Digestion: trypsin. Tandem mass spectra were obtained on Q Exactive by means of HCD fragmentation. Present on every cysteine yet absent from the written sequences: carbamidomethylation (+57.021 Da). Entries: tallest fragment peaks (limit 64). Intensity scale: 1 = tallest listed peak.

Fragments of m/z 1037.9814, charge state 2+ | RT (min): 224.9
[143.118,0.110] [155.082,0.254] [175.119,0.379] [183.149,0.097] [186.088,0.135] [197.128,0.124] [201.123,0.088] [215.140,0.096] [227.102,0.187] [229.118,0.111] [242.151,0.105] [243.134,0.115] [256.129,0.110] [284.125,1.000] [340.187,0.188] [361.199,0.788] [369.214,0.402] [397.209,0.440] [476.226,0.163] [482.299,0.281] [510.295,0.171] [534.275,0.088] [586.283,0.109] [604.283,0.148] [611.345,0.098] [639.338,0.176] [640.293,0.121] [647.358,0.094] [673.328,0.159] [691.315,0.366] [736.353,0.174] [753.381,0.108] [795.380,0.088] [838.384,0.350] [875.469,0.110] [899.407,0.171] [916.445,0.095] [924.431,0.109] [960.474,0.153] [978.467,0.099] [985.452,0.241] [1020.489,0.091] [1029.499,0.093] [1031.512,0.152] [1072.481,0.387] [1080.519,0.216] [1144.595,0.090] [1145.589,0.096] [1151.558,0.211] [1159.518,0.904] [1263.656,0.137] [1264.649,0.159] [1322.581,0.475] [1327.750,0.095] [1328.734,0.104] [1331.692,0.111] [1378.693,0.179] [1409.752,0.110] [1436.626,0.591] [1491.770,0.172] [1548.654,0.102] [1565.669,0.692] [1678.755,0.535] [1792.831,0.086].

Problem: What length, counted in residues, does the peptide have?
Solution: Residues: 17.

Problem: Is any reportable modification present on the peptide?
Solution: No, there is none to report.

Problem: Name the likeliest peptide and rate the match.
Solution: GPEILENYSSFFSQDWR (confident, 99%)

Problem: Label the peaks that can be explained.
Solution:
mz,ion
155.082,b2
175.119,y1
215.140,internal-EI-CO
227.102,internal-PE
243.134,internal-EI
256.129,a3
284.125,b3
340.187,internal-PEI
361.199,y2
369.214,a4
397.209,b4
476.226,y3
482.299,a5
510.295,b5
604.283,y4
611.345,a6
639.338,b6
691.315,y5
736.353,b7-NH3
753.381,b7
838.384,y6
899.407,b8-NH3
916.445,b8
985.452,y7
1072.481,y8
1159.518,y9
1322.581,y10
1436.626,y11
1548.654,y12-NH3
1565.669,y12
1678.755,y13

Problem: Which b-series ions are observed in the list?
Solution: b2, b3, b4, b5, b6, b7 and b8.